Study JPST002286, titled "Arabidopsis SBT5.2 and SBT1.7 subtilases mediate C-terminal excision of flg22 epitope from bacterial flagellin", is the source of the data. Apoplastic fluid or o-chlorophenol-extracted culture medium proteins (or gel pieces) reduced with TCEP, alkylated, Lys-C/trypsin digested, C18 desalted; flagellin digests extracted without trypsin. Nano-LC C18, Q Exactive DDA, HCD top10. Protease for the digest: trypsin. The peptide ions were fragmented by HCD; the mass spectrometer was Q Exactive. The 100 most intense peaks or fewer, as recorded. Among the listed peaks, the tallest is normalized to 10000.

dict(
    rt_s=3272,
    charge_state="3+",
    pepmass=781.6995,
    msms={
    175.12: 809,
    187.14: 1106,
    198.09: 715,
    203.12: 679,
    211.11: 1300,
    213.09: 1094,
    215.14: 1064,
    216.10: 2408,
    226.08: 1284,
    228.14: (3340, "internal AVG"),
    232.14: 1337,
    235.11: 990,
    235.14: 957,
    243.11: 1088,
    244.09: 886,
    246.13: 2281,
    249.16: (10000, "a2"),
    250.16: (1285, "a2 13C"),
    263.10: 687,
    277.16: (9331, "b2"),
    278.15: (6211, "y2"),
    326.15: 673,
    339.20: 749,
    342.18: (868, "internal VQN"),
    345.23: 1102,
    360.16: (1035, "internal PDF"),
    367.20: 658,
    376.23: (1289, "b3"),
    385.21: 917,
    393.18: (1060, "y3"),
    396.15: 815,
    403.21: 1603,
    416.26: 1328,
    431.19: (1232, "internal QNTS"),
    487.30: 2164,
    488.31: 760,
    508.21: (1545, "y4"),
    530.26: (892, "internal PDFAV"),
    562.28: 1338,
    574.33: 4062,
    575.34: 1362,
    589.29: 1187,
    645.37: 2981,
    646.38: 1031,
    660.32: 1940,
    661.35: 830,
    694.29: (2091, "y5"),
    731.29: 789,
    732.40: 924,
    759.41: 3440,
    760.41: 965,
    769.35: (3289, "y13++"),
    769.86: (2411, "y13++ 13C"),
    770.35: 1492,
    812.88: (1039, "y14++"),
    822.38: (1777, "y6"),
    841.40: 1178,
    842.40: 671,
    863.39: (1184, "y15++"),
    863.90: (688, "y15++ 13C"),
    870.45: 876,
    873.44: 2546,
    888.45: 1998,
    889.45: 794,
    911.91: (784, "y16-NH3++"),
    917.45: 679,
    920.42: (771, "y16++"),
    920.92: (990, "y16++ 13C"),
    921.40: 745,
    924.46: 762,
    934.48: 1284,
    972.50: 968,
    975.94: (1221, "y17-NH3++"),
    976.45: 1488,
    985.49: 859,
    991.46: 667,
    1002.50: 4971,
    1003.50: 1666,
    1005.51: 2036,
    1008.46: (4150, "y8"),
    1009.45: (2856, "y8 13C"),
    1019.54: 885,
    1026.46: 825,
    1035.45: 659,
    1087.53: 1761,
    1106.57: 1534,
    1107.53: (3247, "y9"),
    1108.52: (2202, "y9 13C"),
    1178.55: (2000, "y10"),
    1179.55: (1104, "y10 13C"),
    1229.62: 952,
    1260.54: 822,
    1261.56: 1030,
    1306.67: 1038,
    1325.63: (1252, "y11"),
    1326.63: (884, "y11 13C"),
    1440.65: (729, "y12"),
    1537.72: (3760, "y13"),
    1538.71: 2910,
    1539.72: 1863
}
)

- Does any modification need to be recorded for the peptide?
  Negative.

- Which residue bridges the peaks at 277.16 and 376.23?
  The interval measures 99.07 and matches valine (V), residue mass 99.07.

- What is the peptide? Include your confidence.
  1. LYVQNTSPDFAVGEKWDDMK | highly likely

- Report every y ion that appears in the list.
  y2, y3, y4, y5, y6, y8, y9, y10, y11, y12, y13, y14, y15 and y16.

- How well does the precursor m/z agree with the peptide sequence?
  That is an error of -5.2 ppm, since the calculated m/z is 781.7036.